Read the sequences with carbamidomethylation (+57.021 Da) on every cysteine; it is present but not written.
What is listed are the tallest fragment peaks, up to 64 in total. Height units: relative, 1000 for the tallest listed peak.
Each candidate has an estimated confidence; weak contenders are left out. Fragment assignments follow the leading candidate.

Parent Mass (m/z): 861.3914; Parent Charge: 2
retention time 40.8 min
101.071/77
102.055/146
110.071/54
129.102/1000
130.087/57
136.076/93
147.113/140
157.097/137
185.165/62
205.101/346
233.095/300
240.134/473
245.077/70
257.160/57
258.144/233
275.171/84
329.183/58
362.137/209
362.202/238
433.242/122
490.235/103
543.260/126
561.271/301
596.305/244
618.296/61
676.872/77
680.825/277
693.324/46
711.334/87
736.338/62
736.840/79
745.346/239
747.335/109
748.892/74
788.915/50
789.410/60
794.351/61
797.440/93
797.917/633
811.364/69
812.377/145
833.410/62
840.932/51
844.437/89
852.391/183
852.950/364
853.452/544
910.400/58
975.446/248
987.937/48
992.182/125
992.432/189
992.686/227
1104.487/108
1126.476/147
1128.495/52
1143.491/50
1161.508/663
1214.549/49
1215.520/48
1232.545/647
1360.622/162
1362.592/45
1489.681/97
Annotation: y(1) +K (147.113), y(2) +Q (275.171), y(3) +S (362.202), y(4) +A (433.242), y(5) +Y (596.305), y(6) +D (711.334), y(7) +T (812.377), y(8) +Y (975.446), y(9) +E (1104.487), y(10) +G (1161.508), y(11) +A (1232.545), y(12) 2+ +K (680.825), y(13) +E (1489.681), y(13) 2+ (745.346), b(2) +TM (233.095), b(3) +E (362.137), b(4) +K (490.235), b(5) +A (561.271), b(6) +G (618.296), b(7) +E (747.335), b(8) +Y (910.400), b(10) +TD (1126.476), y(1)-H2O (129.102), y(1)-NH3 (130.087), y(2)-H2O (257.160), y(2)-NH3 (258.144), y(6)-H2O (693.324), y(10)-H2O (1143.491), y(11)-NH3 (1215.520), y(13)-H2O 2+ (736.338), y(13)-NH3 2+ (736.840), b(5)-H2O (543.260), a(2) (205.101), p-H2O 2+ (852.391), int(EKA) (329.183), immonium Q (101.071), immonium E (102.055), immonium Y (136.076)
Best match: TMEKAGEYTDYASQK
Match confidence: 99%
Formula: C73H112N18O28S | Monoisotopic mass: 1720.7614 Da | Mass error: +4.0 ppm | Intensity explained: 65% | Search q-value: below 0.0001 | Precursor neutral mass: 1720.768 Da | Stretches of unproven order: T1-M2

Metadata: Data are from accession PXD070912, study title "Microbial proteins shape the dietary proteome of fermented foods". Experimental condition: material: tempeh; extract: SDS lysate, S-Trap tryptic peptides. Protease: trypsin. The spectra come from Orbitrap Exploris 480, and fragmentation was by HCD.